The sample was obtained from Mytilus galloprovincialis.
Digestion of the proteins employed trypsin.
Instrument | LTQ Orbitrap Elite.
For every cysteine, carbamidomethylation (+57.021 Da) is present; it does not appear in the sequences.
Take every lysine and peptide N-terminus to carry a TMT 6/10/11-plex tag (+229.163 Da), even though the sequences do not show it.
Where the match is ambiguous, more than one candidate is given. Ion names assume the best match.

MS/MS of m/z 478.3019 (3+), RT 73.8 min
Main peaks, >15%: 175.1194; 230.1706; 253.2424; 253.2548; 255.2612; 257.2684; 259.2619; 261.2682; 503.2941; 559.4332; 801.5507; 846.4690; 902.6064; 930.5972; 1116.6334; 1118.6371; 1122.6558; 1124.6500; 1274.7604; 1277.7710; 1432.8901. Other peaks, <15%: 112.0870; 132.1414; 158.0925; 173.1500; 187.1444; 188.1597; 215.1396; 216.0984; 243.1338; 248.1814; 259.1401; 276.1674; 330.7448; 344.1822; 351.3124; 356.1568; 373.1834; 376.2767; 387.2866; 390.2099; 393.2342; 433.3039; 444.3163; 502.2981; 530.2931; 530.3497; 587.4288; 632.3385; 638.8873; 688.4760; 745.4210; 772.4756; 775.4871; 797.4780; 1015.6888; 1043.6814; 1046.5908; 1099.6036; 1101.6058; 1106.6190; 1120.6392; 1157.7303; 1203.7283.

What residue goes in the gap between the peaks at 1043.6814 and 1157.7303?
With a residue mass of 114.0429, asparagine (N) matches the gap of 114.0489.

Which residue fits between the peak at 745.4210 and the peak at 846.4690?
The gap comes to 101.0480. The residue that fits is threonine (T), residue mass 101.0477.

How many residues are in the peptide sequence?
It contains 8 residues.

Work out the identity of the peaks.
175.1194: y1
276.1674: y2
390.2099: y3
503.2941: y4
632.3385: y5
745.4210: y6
846.4690: y7
587.4288: b1
688.4760: b2
930.5972: b4
1043.6814: b5
1157.7303: b6
158.0925: y1-NH3
259.1401: y2-NH3
373.1834: y3-NH3
559.4332: a1
902.6064: a4
1015.6888: a5
1432.8901: precursor
344.1822: internal TLE
112.0870: imm. R-NH3
230.1706: cleaved tag

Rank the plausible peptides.
KTLEINTR, 0.99